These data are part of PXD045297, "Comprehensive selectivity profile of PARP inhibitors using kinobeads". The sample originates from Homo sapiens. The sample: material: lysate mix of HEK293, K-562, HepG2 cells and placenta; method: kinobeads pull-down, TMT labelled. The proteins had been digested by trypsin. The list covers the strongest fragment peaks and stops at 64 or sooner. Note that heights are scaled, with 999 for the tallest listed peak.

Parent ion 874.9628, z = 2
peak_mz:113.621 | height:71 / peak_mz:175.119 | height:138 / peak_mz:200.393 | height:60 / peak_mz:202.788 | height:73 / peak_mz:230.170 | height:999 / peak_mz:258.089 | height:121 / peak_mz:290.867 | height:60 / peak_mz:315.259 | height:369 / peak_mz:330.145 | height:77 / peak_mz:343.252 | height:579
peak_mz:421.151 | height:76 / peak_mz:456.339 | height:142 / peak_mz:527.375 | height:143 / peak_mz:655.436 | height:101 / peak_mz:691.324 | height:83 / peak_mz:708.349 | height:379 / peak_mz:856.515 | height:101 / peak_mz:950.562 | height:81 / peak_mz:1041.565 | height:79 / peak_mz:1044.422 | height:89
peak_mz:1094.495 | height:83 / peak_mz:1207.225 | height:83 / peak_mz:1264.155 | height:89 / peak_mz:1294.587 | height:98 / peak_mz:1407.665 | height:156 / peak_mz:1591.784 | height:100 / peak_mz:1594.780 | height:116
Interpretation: [TMT6plex]-LLAQAEGEPC[Carbamidomethyl]YIR [firm, 99%]
PTMs: a TMT 6/10/11-plex tag on the N-terminus and carbamidomethylation on C10
Share of listed intensity explained: 71%
Precursor neutral mass: 1747.911 Da
Assignments: 175.119 = y1, 230.170 = whole tag, 258.089 = internal PC[Carbamidomethyl], 315.259 = a1, 343.252 = b1, 421.151 = internal PC[Carbamidomethyl]Y, 456.339 = b2, 527.375 = b3, 655.436 = b4, 691.324 = y5-NH3, 708.349 = y5, 1094.495 = y9